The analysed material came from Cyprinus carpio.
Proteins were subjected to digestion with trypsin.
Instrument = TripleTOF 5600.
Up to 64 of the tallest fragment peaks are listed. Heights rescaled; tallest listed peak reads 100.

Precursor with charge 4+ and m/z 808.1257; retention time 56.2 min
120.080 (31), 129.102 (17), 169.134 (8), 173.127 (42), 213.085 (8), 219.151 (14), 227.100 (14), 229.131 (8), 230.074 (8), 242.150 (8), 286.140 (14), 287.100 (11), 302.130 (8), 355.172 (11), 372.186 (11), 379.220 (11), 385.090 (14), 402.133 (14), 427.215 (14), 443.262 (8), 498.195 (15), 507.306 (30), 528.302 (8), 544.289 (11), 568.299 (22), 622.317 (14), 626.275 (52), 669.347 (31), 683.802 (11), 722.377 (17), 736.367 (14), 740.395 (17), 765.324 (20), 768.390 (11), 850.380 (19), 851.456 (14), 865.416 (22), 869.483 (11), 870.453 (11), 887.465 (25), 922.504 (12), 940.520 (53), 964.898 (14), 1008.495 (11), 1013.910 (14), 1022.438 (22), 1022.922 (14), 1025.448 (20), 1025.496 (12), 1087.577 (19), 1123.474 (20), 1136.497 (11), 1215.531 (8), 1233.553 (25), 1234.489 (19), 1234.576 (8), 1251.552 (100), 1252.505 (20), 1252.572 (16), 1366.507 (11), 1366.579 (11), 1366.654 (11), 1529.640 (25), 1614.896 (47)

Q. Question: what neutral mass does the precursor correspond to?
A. Applying (m/z − 1.00728) × 4 yields 3228.474 Da.

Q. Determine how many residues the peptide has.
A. Length: 29 residues.

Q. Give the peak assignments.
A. 507.306 [y(4)], 736.367 [y(6) +ND], 865.416 [y(7) +E], 1025.448 [y(8) +C(+57.02)], 1251.552 [y(10) +PE], 626.275 [y(10) 2+], 1366.579 [y(11) +D], 683.802 [y(11) 2+], 1529.640 [y(12) +Y], 765.324 [y(12) 2+], 850.380 [y(14) 2+ +GI], 964.898 [y(16) 2+ +ND], 1022.438 [y(17) 2+ +D], 443.262 [b(5)], 869.483 [b(9)], 940.520 [b(10) +A], 1087.577 [b(11) +F], 544.289 [b(11) 2+], 129.102 [y(1)-H2O], 1136.497 [y(9)-H2O], 1233.553 [y(10)-H2O], 1013.910 [y(17)-NH3 2+], 851.456 [b(9)-H2O], 922.504 [b(10)-H2O], 173.127 [a(2)], 286.140 [int. DGI], 287.100 [int. NDG], 120.080 [immonium F]

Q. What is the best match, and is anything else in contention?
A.
1) SIGGKPVETAFVDNDGIYDPEC(+57.02)ENDGRFK (confidence 85%)
2) SLGGKPVETAFVDNDGIYDPEC(+57.02)ENDGRFK (confidence 15%)

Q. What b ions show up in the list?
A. b5, b9, b10 and b11.

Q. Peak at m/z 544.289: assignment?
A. Ion b(11) 2+ is the peak at m/z 544.289: the first 11 residues (SIGGKPVETAF), charge 2+.

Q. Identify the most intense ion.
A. You are looking at y(10) at m/z 1251.552, which corresponds to the last 10 residues (PECENDGRFK), charge 1+.

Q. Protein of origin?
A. Epithelial cell adhesion molecule-like (LOC109067515, A0A9Q9YRH5), residues 76 to 104 (not unique: other genes encoding it, 5).